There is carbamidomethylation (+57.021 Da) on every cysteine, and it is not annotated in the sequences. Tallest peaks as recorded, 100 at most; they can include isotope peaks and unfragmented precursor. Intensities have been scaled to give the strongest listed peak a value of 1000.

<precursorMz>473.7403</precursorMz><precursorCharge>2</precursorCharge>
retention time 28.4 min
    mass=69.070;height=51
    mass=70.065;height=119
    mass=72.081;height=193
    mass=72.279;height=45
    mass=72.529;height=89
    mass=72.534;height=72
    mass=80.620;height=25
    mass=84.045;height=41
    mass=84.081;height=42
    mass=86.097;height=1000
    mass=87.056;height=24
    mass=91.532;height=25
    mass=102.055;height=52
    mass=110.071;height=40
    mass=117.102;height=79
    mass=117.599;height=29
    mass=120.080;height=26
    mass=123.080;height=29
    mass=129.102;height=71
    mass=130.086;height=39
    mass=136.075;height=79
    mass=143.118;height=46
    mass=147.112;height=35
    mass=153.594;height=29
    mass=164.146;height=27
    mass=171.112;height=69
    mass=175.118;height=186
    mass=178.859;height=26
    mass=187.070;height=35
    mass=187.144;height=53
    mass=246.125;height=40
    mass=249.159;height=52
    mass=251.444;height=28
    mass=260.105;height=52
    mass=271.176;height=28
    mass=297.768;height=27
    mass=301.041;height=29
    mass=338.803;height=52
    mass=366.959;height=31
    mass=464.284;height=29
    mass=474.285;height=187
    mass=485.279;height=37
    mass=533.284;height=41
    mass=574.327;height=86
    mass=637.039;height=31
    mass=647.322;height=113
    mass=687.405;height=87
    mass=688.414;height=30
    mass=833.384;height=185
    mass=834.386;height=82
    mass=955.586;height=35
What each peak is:
175.12 y1 +R
533.28 y4 +MNI
647.32 y5 +N
833.38 y7 +GE
171.11 b2 +IG
271.18 y2-NH3
143.12 a2
187.07 int(GE)
84.05 imm(E-H2O)
86.10 imm(L/I)
87.06 imm(N)
102.06 imm(E)
834.39 y7 M+1
Match: IGENMNIR
Estimated probability: 0.99
Modifications: none; Monoisotopic mass: 945.4702 Da; Backbone bonds with an ion: 5 of 7; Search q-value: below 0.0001; Source protein: Elongation factor Ts (tsf, A0A0K2GC36); Position in protein: 181-188; Organism: Nitrospira moscoviensis

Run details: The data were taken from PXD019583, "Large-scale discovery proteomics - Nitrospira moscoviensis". The sample was sourced from Nitrospira moscoviensis. Cleaved with trypsin. Source instrument: Q Exactive.